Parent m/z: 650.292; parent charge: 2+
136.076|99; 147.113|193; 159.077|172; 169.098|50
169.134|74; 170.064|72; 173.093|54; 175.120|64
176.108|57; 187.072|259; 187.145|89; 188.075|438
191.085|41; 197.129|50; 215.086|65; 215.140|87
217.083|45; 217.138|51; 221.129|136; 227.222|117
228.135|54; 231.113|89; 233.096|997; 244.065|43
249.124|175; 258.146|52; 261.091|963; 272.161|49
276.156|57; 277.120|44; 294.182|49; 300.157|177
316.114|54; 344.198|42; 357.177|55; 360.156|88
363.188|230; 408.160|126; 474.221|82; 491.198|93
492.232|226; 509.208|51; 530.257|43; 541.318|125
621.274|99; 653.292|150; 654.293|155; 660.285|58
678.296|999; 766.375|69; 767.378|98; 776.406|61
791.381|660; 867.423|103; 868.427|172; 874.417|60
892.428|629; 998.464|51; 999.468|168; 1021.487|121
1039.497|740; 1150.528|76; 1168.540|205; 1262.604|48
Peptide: MEFTLGEESEK [0.99]
Modified residues: none | Intensity explained: 75% | Source protein: Eukaryotic translation initiation factor 4 gamma 1a isoform X1 (eif4g1a, A0A8M3B020) | Position in protein: 1463-1473 | Observed mass: 1298.569 Da | Order not shown by the fragments: none
Annotation: 147.11 y1, 276.16 y2, 363.19 y3, 492.23 y4, 621.27 y5, 678.30 y6, 791.38 y7, 892.43 y8, 1039.50 y9, 1168.54 y10, 261.09 b2, 408.16 b3, 509.21 b4, 258.15 y2-18, 474.22 y4-18, 660.29 y6-18, 874.42 y8-18, 1021.49 y9-18, 1150.53 y10-18, 491.20 b4-18, 233.10 a2, 159.08 internal GE-28, 187.07 internal GE, 187.15 internal TL-28, 197.13 internal TL-18, 215.14 internal TL, 217.08 internal ES, 221.13 internal FT-28, 231.11 internal FT-18, 249.12 internal FT, 272.16 internal TLG, 277.12 internal EF, 300.16 internal LGE, 316.11 internal GEE

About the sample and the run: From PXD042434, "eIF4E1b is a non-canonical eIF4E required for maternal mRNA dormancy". Sample source (organism): Danio rerio. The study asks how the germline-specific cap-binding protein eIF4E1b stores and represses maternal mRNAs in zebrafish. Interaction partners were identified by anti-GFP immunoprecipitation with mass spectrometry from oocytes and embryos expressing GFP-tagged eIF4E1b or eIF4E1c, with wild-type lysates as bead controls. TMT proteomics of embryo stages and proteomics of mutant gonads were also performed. Proteins were subjected to digestion with trypsin. MS2 fragmentation method: HCD.